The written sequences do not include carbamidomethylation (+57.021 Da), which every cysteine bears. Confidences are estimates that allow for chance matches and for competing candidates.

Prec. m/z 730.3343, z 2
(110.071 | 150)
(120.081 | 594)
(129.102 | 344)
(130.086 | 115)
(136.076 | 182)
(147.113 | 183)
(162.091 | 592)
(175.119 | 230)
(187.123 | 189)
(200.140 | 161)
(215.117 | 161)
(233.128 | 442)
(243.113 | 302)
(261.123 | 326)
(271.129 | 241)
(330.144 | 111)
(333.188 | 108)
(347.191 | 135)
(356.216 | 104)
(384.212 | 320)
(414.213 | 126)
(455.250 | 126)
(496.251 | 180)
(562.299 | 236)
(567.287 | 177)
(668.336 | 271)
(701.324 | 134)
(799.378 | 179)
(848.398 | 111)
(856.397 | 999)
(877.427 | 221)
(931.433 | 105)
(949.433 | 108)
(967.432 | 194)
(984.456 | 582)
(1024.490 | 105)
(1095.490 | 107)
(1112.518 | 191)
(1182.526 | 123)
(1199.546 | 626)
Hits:
1. [Acetyl]-FASQQGMTAYGTR (0.99)
Mods: acetylation on the N-terminus
Theoretical neutral mass: 1458.6562 Da
Precursor mass error: -1.4 ppm
Bonds covered: 10 of 12
Fragment matches: F immonium (120.08), Y immonium (136.08), a1 (162.09), y1 (175.12), a2 (233.13), b2-H2O (243.11), b2 (261.12), b3-H2O (330.14), y3 (333.19), y4 (496.25), y5 (567.29), y6 (668.34), y7 (799.38), y8 (856.40), y9-NH3 (967.43), y9 (984.46), y10-NH3 (1095.49), y10 (1112.52), y11-NH3 (1182.53), y11 (1199.55)

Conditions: Organism of origin: Homo sapiens. Recorded for this sample: clinical group: histologically normal; time: adult; material: prostate; extract: SDS-PAGE gel protein fractionation; method: gel fractionation, LTQ Orbitrap Elite; fraction: 17. The protein sample was treated with trypsin for digestion. Fragmentation: HCD.